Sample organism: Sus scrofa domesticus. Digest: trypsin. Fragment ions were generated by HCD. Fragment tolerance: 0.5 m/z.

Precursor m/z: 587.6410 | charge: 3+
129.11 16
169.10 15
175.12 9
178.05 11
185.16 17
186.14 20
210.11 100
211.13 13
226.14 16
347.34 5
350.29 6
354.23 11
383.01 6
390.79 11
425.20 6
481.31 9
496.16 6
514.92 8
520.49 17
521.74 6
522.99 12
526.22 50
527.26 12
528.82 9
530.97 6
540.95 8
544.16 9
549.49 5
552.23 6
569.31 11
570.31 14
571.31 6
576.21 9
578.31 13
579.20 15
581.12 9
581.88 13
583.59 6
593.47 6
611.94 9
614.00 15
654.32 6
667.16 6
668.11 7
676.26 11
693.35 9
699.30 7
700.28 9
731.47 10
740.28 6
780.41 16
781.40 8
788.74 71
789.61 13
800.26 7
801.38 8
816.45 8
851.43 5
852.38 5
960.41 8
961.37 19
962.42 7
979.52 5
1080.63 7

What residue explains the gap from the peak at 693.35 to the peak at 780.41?
gap=87.06; residue=serine (S); residue mass=87.03

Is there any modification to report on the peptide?
No, none.

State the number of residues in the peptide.
A total of 18 residues.

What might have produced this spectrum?
GQPQQAATGAASGGYIKR
Assignment confidence: 0.99

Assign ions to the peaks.
- 788.74: y16++
- 526.22: y16+++ or b12-H2O++
- 186.14: b2
- 780.41: y7
- 169.10: b2-NH3
- 579.20: y4
- 581.88: p-H2O+++
- 390.79: y7++
- 676.26: y14++ or y6-NH3
- 175.12: y1
- 611.94: y13++
- 693.35: y6
- 576.21: y12++
- 540.95: y11++
- 781.40: y7 isotope
- 1080.63: y11
- 347.34: y6++
- 851.43: y8
- 979.52: y10

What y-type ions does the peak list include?
y1, y4, y6, y7, y8, y10, y11, y12, y13 and y16.

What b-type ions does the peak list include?
b2.

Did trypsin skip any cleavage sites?
n = 1; after K17.

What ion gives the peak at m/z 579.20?
m/z 579.20 is due to y4, that is, the last 4 residues (YIKR), charge 1+.